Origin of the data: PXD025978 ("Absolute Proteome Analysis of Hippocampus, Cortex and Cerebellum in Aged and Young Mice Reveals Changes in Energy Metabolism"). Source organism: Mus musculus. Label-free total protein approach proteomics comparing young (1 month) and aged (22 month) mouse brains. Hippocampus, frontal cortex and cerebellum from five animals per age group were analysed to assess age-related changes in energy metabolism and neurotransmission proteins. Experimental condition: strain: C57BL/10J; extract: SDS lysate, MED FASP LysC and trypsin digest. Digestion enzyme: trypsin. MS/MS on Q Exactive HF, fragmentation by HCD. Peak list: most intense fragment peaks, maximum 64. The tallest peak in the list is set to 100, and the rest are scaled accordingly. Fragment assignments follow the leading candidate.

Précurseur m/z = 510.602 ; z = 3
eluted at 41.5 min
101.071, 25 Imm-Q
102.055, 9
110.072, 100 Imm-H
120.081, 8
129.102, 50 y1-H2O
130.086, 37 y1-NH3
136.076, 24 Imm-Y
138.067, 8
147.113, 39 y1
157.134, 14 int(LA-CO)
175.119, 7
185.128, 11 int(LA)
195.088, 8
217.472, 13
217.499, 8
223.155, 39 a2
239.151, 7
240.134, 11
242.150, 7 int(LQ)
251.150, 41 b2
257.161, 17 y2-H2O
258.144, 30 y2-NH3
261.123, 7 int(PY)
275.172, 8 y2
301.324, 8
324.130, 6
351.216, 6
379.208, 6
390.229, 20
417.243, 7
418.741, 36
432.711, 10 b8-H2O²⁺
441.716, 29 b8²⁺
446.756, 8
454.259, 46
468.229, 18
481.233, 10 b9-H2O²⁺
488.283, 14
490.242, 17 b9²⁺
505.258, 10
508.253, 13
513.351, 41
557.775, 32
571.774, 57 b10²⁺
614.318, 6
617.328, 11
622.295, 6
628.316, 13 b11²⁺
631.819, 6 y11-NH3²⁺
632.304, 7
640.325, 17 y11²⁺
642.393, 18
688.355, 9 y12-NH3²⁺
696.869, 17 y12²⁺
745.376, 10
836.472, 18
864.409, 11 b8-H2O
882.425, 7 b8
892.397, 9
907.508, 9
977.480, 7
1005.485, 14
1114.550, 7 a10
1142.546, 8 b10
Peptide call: HLADRMGTPYLQK (0.99)
Elemental formula: C67H108N20O19S | Theoretical neutral mass: 1528.7820 Da | Explained intensity: 59% | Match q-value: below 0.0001 | Protein: Dynamin-1 (Dnm1, P39053) | Position in protein: 267-279